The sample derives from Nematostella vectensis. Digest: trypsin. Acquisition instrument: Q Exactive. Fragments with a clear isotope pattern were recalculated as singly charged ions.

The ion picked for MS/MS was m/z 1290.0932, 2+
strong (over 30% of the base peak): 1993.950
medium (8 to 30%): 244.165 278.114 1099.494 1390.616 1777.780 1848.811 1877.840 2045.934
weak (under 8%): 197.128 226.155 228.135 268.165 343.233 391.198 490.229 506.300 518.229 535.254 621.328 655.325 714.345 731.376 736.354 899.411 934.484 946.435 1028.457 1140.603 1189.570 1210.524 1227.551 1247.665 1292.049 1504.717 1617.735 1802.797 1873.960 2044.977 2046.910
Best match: YNLGSPVAC(cam)NLYQAEYDDYVPK [confident]
Molecular formula: C116H167N27O38S; Error: +1.3 ppm; Bond coverage: 16 of 21; Measured neutral mass: 2578.172 Da; Residues the ladder does not order: Y1-N2, G4-S5, P6-V7, N10-L11, P21-K22
Peak annotations: 197.128 is int(PV), 226.155 is y2-18, 228.135 is int(NL), 244.165 is y2, 268.165 is int(PVA), 278.114 is b2, 343.233 is y3, 391.198 is b3, 506.300 is y4, 518.229 is b5-17, 535.254 is b5, 621.328 is y5, 655.325 is int(PVAC(cam)NL), 714.345 is b7-17, 731.376 is b7, 736.354 is y6, 899.411 is y7, 1028.457 is y8, 1099.494 is y9, 1189.570 is b11, 1210.524 is y10-17, 1227.551 is y10, 1390.616 is y11, 1617.735 is y13, 1777.780 is y14, 1848.811 is y15